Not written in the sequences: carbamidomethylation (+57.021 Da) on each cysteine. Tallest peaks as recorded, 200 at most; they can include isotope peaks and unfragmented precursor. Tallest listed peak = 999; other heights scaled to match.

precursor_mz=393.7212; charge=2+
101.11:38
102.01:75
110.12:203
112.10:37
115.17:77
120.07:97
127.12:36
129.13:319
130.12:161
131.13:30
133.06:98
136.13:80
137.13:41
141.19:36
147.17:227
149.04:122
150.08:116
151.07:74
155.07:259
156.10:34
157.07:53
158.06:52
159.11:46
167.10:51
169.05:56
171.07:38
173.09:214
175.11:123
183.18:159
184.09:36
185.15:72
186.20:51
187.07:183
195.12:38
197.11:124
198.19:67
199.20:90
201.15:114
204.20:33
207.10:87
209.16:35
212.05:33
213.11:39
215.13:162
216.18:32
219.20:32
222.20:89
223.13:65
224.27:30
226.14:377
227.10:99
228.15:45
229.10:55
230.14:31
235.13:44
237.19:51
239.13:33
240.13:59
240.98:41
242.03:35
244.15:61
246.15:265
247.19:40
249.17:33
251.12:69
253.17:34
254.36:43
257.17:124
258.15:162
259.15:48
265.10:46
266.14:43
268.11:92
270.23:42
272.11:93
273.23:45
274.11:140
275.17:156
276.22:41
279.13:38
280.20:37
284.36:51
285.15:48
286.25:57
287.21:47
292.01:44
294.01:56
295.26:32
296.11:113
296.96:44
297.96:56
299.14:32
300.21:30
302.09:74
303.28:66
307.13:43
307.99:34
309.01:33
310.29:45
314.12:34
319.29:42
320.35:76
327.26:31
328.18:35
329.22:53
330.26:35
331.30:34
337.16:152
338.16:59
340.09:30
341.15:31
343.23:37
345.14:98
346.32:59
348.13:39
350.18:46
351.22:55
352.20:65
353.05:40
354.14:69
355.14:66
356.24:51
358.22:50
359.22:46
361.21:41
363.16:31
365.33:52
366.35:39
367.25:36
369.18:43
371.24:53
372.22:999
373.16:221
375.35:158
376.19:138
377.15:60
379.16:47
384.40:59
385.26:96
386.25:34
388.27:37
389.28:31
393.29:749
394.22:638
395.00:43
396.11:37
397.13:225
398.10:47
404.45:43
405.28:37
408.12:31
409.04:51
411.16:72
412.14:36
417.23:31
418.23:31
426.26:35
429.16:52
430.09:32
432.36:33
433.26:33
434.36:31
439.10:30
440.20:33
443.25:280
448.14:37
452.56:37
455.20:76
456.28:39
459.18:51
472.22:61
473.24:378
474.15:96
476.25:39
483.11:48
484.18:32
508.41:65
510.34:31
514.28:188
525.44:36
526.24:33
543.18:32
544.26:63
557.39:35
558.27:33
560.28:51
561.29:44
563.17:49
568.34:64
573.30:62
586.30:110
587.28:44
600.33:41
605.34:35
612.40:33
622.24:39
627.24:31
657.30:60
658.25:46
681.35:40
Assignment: EALTPQK
Est. probability: 99%
Modified residues: none | Chemical formula: C34H59N9O12 | Theoretical neutral mass: 785.4283 Da | Share of listed intensity explained: 23% | Protein match: Lysine-specific histone demethylase 1B (Kdm1b, Q8CIG3) | Protein positions: 330-336 | Organism: Mus musculus | Measured neutral mass: 785.428 Da
Marked peaks: 372.22: y3; 473.24: y4; 129.13: y1-H2O; 147.17: y1; 397.13: b4-H2O; 373.16: y3 isotope; 173.09: a2; 258.15: y2-NH3; 183.18: b2-H2O; 275.17: y2; 257.17: y2-H2O; 201.15: b2; 296.11: b3-H2O; 586.30: y5; 474.15: y4 isotope; 398.10: b4-H2O isotope; 587.28: y5 isotope

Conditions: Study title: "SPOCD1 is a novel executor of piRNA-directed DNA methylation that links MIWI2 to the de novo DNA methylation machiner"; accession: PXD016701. The specimen is from Mus musculus. The study asks how the piRNA-guided protein MIWI2 directs de novo DNA methylation of young transposable elements in male foetal germ cells. Anti-HA affinity purifications from foetal testes of mice carrying HA-tagged SPOCD1 were compared with the same purification from wild-type testes to find SPOCD1-associated proteins, with lysates treated with benzonase. Sample details: material: foetal testis; time: embryonic day 16.5; genotype: Spocd1 HA-tagged (Spocd1HA/+); treatment: benzonase; extract: anti-HA immunoprecipitation. Peptides were generated by digestion with trypsin. Peptides were fragmented with HCD and the spectra were recorded on Orbitrap Fusion Lumos. The fragment scans are low resolution (about ±0.5 m/z).